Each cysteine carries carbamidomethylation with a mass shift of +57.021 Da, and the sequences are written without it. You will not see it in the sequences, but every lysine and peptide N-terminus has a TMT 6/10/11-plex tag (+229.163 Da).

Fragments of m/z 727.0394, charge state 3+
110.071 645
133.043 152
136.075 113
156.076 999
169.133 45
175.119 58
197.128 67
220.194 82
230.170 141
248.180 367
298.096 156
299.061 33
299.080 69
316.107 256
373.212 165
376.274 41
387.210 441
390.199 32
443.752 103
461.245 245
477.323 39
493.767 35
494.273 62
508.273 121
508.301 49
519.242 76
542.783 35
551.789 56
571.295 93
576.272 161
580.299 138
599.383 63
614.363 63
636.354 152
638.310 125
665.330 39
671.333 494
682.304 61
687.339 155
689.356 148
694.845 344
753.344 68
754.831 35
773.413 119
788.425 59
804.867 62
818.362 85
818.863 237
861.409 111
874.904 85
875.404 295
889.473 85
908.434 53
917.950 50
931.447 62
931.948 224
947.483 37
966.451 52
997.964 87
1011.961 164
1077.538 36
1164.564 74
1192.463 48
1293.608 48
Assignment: VYSGHIESGMTVIN[Deamidated]GATGR
Confidence: 99%
Modifications: deamidation on N14
Elemental formula: C90[13C]4H152N25[15N]O31S
Precursor error: +1.0 ppm
Explained intensity: 40%
Bonds covered: 12 of 18
Order not shown by the fragments: V1-G4, G15-G18
Annotated peaks:
110.071 645 imm. H
133.043 152 ?
136.075 113 imm. Y
156.076 999 ?
169.133 45 ?
175.119 58 y(1)+
197.128 67 ?
220.194 82 ?
230.170 141 tag ion
248.180 367 ?
298.096 156 ?
299.061 33 ?
299.080 69 ?
316.107 256 ?
373.212 165 ?
376.274 41 ?
387.210 441 b(5)++
390.199 32 ?
443.752 103 b(6)++
461.245 245 y(5)+
477.323 39 ?
493.767 35 ?
494.273 62 ?
508.273 121 b(7)++
508.301 49 ?
519.242 76 ?
542.783 35 b(8)-H2O++
551.789 56 b(8)++
571.295 93 b(9)-H2O++
576.272 161 y(6)+
580.299 138 b(9)++
599.383 63 ?
614.363 63 ?
636.354 152 b(4)+
638.310 125 ?
665.330 39 ?
671.333 494 ?
682.304 61 ?
687.339 155 b(11)-H2O++
689.356 148 y(7)+
694.845 344 y(14)-H2O++
753.344 68 ?
754.831 35 ?
773.413 119 b(5)+
788.425 59 y(8)+
804.867 62 ?
818.362 85 ?
818.863 237 ?
861.409 111 ?
874.904 85 ?
875.404 295 ?
889.473 85 y(9)+
908.434 53 ?
917.950 50 ?
931.447 62 ?
931.948 224 ?
947.483 37 ?
966.451 52 ?
997.964 87 ?
1011.961 164 ?
1077.538 36 y(11)+
1164.564 74 y(12)+
1192.463 48 ?
1293.608 48 y(13)+

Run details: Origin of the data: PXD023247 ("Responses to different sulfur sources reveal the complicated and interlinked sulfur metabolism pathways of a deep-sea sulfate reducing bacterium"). Sample origin: Oceanidesulfovibrio marinus. The sample: run type: fraction series; strain: CS1; material: cells. The protein sample was treated with trypsin for digestion. Data were collected with HCD fragmentation on Q Exactive Plus.